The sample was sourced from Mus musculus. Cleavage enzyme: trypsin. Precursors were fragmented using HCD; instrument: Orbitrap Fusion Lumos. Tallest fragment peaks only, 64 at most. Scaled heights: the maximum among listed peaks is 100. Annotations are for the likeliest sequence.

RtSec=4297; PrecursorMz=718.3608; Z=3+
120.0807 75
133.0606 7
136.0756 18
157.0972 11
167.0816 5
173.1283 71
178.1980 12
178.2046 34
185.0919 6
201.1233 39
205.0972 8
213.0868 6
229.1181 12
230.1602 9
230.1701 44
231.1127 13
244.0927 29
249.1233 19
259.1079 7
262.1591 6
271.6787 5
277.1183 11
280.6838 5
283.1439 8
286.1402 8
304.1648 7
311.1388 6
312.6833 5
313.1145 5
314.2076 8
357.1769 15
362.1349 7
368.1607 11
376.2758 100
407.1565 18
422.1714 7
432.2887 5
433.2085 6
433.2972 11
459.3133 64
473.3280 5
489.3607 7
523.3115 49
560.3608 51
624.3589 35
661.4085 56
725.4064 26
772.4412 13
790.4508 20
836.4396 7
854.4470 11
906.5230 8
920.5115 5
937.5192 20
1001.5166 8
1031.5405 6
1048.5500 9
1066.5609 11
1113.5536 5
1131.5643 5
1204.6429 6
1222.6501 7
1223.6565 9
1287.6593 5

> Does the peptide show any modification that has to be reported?
Yes, oxidation on M15 and a TMT 6/10/11-plex tag on K16.

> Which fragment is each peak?
immonium F at 120.0807, immonium Y at 136.0756, int. GV at 157.0972, a_2 at 173.1283, b_2 at 201.1233, int. FG at 205.0972, int. ID at 229.1181, y_2-CH4SO++ at 230.1602, intact tag at 230.1701, int. DQ at 244.0927, int. EF-CO at 249.1233, int. EF-H2O at 259.1079, y_2++ at 262.1591, int. EF at 277.1183, y_3-CH4SO++ at 280.6838, int. YF-CO at 283.1439, int. GVE at 286.1402, int. FGV at 304.1648, int. YF at 311.1388, y_3++ at 312.6833, b_3 at 314.2076, int. IDQ at 357.1769, int. YFG at 368.1607, y_1 at 376.2758, int. DQY at 407.1565, int. FGVE at 433.2085, y_2-CH4SO at 459.3133, y_2 at 523.3115, y_3-CH4SO at 560.3608, y_3 at 624.3589, y_4-CH4SO at 661.4085, y_4 at 725.4064, y_5-CH4SO at 790.4508, y_5-H2O at 836.4396, y_5 at 854.4470, y_6-CH4SO at 937.5192, y_6 at 1001.5166, y_7-CH4SO at 1066.5609, y_9-CH4SO at 1222.6501, y_9-CH4SO isotope at 1223.6565

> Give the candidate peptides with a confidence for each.
SLIDQYFGVEFETTM(ox)K(tmt)
Conf.: 0.99
Could also be: none close